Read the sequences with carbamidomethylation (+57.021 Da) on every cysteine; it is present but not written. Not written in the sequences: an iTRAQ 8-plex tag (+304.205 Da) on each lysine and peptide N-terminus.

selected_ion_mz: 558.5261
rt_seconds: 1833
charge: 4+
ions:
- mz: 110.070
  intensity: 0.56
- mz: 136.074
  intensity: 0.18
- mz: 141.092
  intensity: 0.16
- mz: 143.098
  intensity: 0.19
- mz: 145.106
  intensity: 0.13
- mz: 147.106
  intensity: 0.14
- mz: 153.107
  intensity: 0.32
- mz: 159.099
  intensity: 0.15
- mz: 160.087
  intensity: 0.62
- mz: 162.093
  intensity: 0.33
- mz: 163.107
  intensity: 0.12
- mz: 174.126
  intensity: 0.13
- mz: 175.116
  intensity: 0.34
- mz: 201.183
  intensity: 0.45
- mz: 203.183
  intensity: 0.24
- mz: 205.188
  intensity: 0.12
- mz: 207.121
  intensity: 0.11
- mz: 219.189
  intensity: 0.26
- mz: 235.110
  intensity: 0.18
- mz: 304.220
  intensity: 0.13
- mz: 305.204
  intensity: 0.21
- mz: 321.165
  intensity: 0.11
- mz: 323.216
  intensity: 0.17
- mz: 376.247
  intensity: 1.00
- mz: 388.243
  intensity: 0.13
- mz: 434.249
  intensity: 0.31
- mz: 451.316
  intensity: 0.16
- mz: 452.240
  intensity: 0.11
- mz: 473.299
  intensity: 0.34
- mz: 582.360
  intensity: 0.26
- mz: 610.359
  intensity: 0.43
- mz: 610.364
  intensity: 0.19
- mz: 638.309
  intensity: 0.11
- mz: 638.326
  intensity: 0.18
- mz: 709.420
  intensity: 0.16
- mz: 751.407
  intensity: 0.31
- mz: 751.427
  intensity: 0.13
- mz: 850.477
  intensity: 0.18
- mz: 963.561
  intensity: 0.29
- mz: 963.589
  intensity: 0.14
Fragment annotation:
m/z 175.12: y1
m/z 434.25: y4(2+)
m/z 452.24: b1
m/z 850.48: y4-NH3
Candidate: M[Oxidation]TGSEFDFEEMKR
P(correct): 85%
Alternative assignments: none
Modifications: oxidation on M1; Formula: C82[13C]14H151N23[15N]2O31S2; Matched intensity: 10%; Bond coverage: 3 of 12; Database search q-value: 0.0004; Source protein: Rab GDP dissociation inhibitor beta (Gdi2, Q61598); Residues: 424-436; Taxon: Mus musculus; Order taken from the database: T2-E9, E10-K12

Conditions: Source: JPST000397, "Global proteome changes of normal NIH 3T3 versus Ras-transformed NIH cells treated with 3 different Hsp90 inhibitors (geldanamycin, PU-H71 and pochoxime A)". This sample is of Mus musculus origin. Sample details: material: cultured fibroblast cells; time: 24 h treatment; medium: DMEM with 10% fetal bovine serum; mixed in run: normal NIH-3T3 and Ras-transformed NIH-3T3 cells treated with vehicle (DMSO), geldanamycin, PU-H71 or pochoxime A. The proteins were cleaved with trypsin. Analysis was carried out on TripleTOF 5600.